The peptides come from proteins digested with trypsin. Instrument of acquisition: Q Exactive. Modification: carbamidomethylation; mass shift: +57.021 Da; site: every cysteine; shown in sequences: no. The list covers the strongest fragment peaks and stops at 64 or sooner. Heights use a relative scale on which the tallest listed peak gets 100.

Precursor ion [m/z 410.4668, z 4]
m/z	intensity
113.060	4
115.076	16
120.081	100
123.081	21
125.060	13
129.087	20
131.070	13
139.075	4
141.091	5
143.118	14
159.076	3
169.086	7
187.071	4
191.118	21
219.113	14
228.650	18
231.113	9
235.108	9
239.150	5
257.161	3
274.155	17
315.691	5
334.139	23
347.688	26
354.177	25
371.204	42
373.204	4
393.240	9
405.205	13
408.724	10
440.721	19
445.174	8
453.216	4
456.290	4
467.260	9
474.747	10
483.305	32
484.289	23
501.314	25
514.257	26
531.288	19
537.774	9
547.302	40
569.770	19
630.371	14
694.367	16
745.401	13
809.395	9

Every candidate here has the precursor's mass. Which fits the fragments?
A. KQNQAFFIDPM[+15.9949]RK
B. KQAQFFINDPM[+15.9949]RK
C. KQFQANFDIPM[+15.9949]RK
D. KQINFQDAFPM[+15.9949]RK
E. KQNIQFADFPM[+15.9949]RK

Candidate E: KQNIQFADFPM[+15.9949]RK. In terms of matched b and y ions, the counts are 4 for A, 3 for B, 3 for C, 7 for D and 11 for E.

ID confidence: 0.99
Fragment ions: 120.081: b(2)-H2O++; 159.076: internal AD-CO; 187.071: internal AD; 191.118: internal FA-CO; 219.113: internal FA; 239.150: b(2)-H2O; 257.161: b(2); 274.155: y(4)++; 315.691: y(5)-CH4SO++; 334.139: internal FAD; 347.688: y(5)++; 354.177: b(3)-NH3; 371.204: b(3); 373.204: y(6)-CH4SO++; 405.205: y(6)++; 408.724: y(7)-CH4SO++; 440.721: y(7)++; 456.290: a(4); 467.260: b(4)-NH3; 483.305: y(4)-CH4SO; 484.289: b(4); 514.257: y(8)++; 537.774: b(9)-H2O++; 547.302: y(4); 569.770: y(9)-NH3++; 630.371: y(5)-CH4SO; 694.367: y(5); 745.401: y(6)-CH4SO; 809.395: y(6)